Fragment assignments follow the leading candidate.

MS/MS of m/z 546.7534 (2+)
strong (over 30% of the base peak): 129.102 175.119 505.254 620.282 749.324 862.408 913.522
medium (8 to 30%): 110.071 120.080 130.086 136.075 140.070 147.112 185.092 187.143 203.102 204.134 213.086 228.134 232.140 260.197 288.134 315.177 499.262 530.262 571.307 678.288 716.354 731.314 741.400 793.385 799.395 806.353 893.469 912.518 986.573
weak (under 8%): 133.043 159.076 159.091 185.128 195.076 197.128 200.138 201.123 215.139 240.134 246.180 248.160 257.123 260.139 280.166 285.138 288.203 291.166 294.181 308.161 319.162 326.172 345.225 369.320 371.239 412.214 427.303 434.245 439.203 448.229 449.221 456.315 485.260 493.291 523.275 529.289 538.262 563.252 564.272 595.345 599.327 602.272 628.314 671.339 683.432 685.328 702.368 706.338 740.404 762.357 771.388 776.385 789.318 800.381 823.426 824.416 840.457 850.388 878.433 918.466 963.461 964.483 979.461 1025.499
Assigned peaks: 133.043 is imm(C(cam)) | 175.119 is y1 | 203.102 is a2 | 213.086 is b2-H2O | 232.140 is y2 | 326.172 is b3-H2O | 345.225 is y3 | 505.254 is y4 | 602.272 is y5-H2O | 620.282 is y5 | 731.314 is y6-H2O | 749.324 is y6 | 862.408 is y7 | 963.461 is y8
Ranked matches: {"ETIEDC[+57.0215]IGR": 0.99}
Mods: carbamidomethylation on C6 | Molecular formula: C43H73N13O18S | Error: +0.5 ppm | Intensity explained: 33% | Bond coverage: 8 of 8 | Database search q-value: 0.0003 | Residues whose order the peaks leave open: none

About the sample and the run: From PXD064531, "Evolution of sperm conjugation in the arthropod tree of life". The sample: organism: Cuerna striata; material: spermatostyles (pooled from several males); extract: SDS-PAGE gel slice, in-gel tryptic digest; fraction: gel slice 3. The proteins underwent trypsin digestion. Note that the instrument was Orbitrap Fusion Lumos.